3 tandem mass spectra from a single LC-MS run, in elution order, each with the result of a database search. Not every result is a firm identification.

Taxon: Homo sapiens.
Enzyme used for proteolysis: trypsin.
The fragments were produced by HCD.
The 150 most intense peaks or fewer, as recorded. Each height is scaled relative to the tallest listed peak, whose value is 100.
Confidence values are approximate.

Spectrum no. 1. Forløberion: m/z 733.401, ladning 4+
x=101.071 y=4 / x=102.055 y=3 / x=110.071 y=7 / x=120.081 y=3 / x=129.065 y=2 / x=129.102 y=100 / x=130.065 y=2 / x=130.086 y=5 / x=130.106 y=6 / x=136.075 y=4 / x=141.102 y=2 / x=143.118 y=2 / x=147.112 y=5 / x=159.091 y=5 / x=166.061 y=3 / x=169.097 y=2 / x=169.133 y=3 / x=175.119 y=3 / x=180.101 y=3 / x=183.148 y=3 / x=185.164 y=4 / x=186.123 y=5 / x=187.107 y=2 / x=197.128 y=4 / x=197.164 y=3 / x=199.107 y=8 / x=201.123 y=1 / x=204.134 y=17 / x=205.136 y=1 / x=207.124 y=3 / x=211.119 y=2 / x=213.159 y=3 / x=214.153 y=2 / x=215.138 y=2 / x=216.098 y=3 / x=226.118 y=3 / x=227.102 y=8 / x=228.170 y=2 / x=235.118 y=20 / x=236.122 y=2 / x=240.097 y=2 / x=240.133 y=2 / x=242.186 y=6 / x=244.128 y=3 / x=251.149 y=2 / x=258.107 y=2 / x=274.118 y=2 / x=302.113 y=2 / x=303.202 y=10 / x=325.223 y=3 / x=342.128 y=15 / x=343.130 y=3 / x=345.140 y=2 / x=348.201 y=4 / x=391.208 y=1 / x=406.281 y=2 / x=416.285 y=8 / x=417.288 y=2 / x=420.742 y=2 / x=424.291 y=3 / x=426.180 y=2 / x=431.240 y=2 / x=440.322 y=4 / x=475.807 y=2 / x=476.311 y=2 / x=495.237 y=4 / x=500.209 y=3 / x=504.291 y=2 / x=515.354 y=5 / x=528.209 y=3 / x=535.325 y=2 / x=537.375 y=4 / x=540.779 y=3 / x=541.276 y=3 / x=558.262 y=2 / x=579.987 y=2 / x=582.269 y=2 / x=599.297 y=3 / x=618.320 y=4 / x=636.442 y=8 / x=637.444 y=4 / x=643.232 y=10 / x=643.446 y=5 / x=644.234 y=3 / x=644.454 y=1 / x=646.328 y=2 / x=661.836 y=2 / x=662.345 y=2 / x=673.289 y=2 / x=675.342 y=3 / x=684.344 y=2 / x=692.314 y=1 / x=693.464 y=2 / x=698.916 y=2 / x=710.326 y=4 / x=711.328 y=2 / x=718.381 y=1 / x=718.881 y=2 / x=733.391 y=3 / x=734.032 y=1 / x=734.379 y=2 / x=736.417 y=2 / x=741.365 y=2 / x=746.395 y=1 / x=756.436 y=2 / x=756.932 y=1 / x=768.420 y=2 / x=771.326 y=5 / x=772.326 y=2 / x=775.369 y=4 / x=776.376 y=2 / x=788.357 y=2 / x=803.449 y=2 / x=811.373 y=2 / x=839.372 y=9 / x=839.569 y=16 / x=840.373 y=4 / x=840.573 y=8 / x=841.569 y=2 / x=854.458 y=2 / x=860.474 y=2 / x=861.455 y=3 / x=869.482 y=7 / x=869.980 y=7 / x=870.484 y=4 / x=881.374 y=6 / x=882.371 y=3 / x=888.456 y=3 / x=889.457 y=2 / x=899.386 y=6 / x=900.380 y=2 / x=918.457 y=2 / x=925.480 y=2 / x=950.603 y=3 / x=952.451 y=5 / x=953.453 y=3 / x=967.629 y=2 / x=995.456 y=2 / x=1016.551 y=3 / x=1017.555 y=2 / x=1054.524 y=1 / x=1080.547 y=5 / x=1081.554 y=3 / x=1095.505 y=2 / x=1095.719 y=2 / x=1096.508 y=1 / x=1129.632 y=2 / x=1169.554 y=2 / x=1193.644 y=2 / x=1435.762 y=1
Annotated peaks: 147.112 [y1]; 204.134 [y2]; 303.202 [y3]; 416.285 [y4]; 515.354 [y5]; 643.446 [y6]; 839.569 [y8]; 967.629 [y9]; 1095.719 [y10]; 698.916 [y12++]; 756.436 [y13++]; 869.482 [y15++]; 579.987 [y15+++]; 242.186 [b2]; 736.417 [b6]; 1080.547 [b9]; 540.779 [b9++]; 129.102 [y1-H2O]; 130.086 [y1-NH3]; 186.123 [y2-H2O]; 187.107 [y2-NH3]; 950.603 [y9-NH3]; 475.807 [y9-NH3++]; 860.474 [y15-H2O++]; 1016.551 [b9-CH4SO]; 1129.632 [b10-CH4SO]; 325.223 [int(PVK)]; 342.128 [int(PED)]; 345.140 [int(SQE)]; 348.201 [int(PHL)]; 424.291 [int(PVKV)]; 440.322 [int(VKVL)]; 495.237 [int(PHLM[Oxidation])]; 528.209 [int(PEDW)]; 537.375 [int(PVKVL)]; 558.262 [int(WDKQ)]; 582.269 [int(PHLM[Oxidation]S)]; 636.442 [int(PVKVLV)]; 643.232 [int(PEDWD)]; 710.326 [int(PHLM[Oxidation]SQ)]; 771.326 [int(PEDWDK)]; 101.071 [Q immonium]; 102.055 [E immonium]; 110.071 [H immonium]; 159.091 [W immonium]; 130.106 [y1-H2O iso1]; 205.136 [y2 iso1]; 343.130 [int(PED) iso1]; 417.288 [y4 iso1]; 476.311 [y9-NH3++ iso1]; 541.276 [b9++ iso1]; 637.444 [int(PVKVLV) iso1]; 644.234 [int(PEDWD) iso1]; 644.454 [y6 iso1]; 711.328 [int(PHLM[Oxidation]SQ) iso1]; 756.932 [y13++ iso1]; 772.326 [int(PEDWDK) iso1]; 840.573 [y8 iso1]; 841.569 [y8 iso2]; 869.980 [y15++ iso1]; 870.484 [y15++ iso2]; 1017.555 [b9-CH4SO iso1]; 1081.554 [b9 iso1]
Rank 1: IKPHLM[Oxidation]SQELPEDWDKQPVKVLVGK
Estimated confidence: 99%
Also possible: -
Modified residues: oxidation on M6
Intensity explained: 60%

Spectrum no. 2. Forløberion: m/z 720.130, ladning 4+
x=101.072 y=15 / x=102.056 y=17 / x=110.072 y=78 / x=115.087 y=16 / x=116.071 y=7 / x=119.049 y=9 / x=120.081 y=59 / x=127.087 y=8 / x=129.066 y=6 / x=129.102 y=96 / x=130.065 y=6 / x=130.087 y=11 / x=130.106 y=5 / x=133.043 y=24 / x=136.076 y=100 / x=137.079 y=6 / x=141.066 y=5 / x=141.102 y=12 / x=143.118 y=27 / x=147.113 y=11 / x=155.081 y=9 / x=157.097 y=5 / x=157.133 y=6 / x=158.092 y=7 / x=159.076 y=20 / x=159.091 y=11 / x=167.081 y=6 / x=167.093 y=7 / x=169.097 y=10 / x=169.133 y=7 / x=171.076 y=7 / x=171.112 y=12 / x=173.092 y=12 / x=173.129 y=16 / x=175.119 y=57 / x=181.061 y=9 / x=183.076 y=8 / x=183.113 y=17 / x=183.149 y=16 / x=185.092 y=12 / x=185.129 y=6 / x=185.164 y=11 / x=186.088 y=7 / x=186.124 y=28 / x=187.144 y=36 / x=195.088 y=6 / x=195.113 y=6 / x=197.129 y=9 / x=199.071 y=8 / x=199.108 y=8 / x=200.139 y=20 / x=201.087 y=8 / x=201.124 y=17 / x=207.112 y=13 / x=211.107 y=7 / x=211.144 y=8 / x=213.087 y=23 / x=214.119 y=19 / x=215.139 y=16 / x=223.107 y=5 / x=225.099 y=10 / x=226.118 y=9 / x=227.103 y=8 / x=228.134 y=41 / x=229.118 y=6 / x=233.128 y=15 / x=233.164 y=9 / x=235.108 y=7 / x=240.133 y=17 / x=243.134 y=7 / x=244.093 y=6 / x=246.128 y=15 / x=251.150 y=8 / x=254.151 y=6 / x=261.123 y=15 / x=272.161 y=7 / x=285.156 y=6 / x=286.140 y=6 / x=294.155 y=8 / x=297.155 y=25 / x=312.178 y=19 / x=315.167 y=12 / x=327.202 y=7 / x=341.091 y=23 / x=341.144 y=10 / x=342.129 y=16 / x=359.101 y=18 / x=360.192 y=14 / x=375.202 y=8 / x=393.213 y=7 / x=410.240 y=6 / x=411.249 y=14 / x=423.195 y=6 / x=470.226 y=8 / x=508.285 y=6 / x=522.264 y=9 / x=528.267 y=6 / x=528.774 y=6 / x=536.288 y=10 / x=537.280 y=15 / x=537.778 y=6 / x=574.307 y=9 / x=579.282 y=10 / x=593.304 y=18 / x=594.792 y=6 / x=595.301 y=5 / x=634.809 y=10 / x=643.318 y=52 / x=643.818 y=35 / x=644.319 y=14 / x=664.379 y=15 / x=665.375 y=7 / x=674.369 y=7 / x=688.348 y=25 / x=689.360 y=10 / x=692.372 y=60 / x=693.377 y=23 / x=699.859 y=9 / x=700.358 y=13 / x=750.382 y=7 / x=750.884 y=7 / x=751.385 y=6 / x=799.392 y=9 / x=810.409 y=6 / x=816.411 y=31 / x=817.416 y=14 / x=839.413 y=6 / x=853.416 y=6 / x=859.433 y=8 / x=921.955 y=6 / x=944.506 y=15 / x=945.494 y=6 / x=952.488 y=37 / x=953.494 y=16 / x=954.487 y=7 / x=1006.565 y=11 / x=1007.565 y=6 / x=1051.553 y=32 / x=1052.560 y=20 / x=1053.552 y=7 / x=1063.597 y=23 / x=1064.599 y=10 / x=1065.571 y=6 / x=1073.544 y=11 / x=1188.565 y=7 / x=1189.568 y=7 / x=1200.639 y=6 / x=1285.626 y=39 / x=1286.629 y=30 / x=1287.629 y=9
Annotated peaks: 175.119 [y1]; 312.178 [y2]; 411.249 [y3]; 574.307 [y4]; 688.348 [y5]; 816.411 [y6]; 944.506 [y7]; 1073.544 [y8]; 537.280 [y8++]; 1188.565 [y9]; 594.792 [y9++]; 1285.626 [y10]; 643.318 [y10++]; 699.859 [y11++]; 750.382 [y12++]; 171.112 [b2]; 286.140 [b3]; 593.304 [b6]; 297.155 [b6++]; 692.372 [b7]; 952.488 [b9]; 1051.553 [b10]; 158.092 [y1-NH3]; 799.392 [y6-NH3]; 528.267 [y8-H2O++]; 634.809 [y10-NH3++]; 143.118 [a2]; 664.379 [a7]; 129.102 [int(GV-CO)]; 157.097 [int(GV)]; 167.093 [int(HG-CO)]; 169.133 [int(VP-CO)]; 173.129 [int(VT-CO)]; 183.113 [int(VT-H2O)]; 183.149 [int(LP-CO)]; 185.092 [int(PD-CO)]; 187.144 [int(TL-CO)]; 195.088 [int(HG)]; 197.129 [int(VP)]; 201.124 [int(VT)]; 211.144 [int(LP)]; 213.087 [int(PD)]; 215.139 [int(TL)]; 229.118 [int(ID)]; 233.128 [int(PY-CO)]; 251.150 [int(IH)]; 254.151 [int(GVP)]; 261.123 [int(PY)]; 294.155 [int(HGV)]; 342.129 [int(PDE)]; 360.192 [int(VPY)]; 423.195 [int(DIHG)]; 470.226 [int(PDEK)]; 101.072 [Q immonium]; 102.056 [E immonium]; 110.072 [H immonium]; 136.076 [Y immonium]; 130.106 [int(GV-CO) iso1]; 137.079 [Y immonium iso1]; 537.778 [y8++ iso1]; 643.818 [y10++ iso1]; 644.319 [y10++ iso2]; 693.377 [b7 iso1]; 700.358 [y11++ iso1]; 750.884 [y12++ iso1]; 751.385 [y12++ iso2]; 817.416 [y6 iso1]; 953.494 [b9 iso1]; 1052.560 [b10 iso1]; 1189.568 [y9 iso1]; 1286.629 [y10 iso1]; 1287.629 [y10 iso2]
Rank 1: GIDIHGVPYVIN[Deamidated]VTLPDEKQNYVHR
Estimated confidence: 60%
Also possible: GIDIHGVPYVINVTLPDEKQNYVHR as its M+1 isotope 35%
Deamidation and a 13C precursor both add about 1 Da.

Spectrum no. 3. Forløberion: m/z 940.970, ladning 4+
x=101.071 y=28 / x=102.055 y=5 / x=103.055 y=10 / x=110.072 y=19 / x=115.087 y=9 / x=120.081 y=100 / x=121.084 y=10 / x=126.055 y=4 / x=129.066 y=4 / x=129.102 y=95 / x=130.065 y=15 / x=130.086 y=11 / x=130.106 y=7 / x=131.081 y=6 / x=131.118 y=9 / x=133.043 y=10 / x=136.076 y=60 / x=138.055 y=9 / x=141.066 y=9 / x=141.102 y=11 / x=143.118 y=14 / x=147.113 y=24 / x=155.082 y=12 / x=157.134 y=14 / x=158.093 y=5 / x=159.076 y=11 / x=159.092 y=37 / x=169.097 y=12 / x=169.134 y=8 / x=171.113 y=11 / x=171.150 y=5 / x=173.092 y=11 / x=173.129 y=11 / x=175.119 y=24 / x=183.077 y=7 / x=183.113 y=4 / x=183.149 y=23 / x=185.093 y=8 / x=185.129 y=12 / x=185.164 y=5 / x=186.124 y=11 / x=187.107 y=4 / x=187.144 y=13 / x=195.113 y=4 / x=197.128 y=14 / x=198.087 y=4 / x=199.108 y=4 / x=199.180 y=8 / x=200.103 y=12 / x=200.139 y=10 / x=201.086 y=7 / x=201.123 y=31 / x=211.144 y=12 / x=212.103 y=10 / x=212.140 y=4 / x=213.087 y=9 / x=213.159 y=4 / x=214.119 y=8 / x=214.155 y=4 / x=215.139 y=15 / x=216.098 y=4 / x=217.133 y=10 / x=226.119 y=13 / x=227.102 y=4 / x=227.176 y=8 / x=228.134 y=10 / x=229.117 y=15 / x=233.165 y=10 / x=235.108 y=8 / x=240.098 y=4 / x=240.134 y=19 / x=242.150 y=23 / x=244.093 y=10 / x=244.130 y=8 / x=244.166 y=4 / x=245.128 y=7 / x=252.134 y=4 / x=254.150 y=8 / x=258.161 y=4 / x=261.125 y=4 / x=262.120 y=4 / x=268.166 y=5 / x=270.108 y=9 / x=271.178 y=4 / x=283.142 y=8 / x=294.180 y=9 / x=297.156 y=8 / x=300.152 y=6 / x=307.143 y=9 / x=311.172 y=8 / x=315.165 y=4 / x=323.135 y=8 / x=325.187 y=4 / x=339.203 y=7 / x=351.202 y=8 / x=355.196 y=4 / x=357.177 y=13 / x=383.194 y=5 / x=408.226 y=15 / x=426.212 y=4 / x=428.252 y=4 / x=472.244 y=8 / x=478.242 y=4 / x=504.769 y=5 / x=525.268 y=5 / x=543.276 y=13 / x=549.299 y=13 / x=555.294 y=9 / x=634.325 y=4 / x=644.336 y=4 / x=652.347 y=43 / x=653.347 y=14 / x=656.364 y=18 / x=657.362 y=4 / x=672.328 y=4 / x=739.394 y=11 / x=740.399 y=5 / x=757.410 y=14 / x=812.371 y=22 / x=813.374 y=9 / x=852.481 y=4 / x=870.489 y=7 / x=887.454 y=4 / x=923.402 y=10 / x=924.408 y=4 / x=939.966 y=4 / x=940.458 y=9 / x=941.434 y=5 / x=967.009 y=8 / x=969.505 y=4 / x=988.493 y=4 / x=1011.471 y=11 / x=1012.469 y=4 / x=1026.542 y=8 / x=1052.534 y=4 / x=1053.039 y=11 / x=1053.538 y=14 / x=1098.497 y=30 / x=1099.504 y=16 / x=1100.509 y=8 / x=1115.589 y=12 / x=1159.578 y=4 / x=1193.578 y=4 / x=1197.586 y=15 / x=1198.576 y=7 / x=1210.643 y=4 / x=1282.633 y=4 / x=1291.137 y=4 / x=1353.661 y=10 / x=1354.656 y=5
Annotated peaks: 147.113 [y1]; 294.180 [y2]; 351.202 [y3]; 408.226 [y4]; 555.294 [y5]; 652.347 [y6]; 812.371 [y7]; 1011.471 [y9]; 1098.497 [y10]; 1197.586 [y11]; 1353.661 [y13]; 229.117 [b2]; 472.244 [b4]; 543.276 [b5]; 656.364 [b6]; 757.410 [b7]; 870.489 [b8]; 1115.589 [b11]; 129.102 [y1-H2O]; 130.086 [y1-NH3]; 923.402 [y8-NH3]; 1193.578 [y22-H2O++]; 525.268 [b5-H2O]; 739.394 [b7-H2O]; 852.481 [b8-H2O]; 1026.542 [b10-H2O]; 549.299 [b11-H2O++]; 1210.643 [b12-H2O]; 201.123 [a2]; 129.066 [int(AG)]; 131.081 [int(SA-CO)]; 141.066 [int(SA-H2O)]; 157.134 [int(AI-CO)]; 159.076 [int(SA)]; 169.097 [int(VS-H2O)]; 185.129 [int(AI)]; 186.124 [int(VN-CO)]; 187.107 [int(VS)]; 187.144 [int(IT-CO)]; 197.128 [int(IT-H2O)]; 200.103 [int(QA)]; 200.139 [int(KA)]; 214.119 [int(VN)]; 214.155 [int(LQ-CO)]; 215.139 [int(IT)]; 217.133 [int(PF-CO)]; 242.150 [int(LQ)]; 244.130 [int(DK)]; 245.128 [int(PF)]; 262.120 [int(FGG)]; 315.165 [int(DKA)]; 428.252 [int(IDKA)]; 101.071 [Q immonium]; 120.081 [F immonium]; 133.043 [C(cam) immonium]; 136.076 [Y immonium]; 159.092 [W immonium]; 121.084 [F immonium iso1]; 130.106 [y1-H2O iso1]; 653.347 [y6 iso1]; 657.362 [b6 iso1]; 740.399 [b7-H2O iso1]; 813.374 [y7 iso1]; 924.408 [y8-NH3 iso1]; 1012.469 [y9 iso1]; 1099.504 [y10 iso1]; 1100.509 [y10 iso2]; 1354.656 [y13 iso1]
Rank 1: DIDKAITISSALQAGTVWVNC[Carbamidomethyl]YGVVSAQC[Carbamidomethyl]PFGGFK as its M+1 isotope
Estimated confidence: 90%
Also possible: -
Modified residues: carbamidomethylation on C21 and carbamidomethylation on C29
Intensity explained: 62%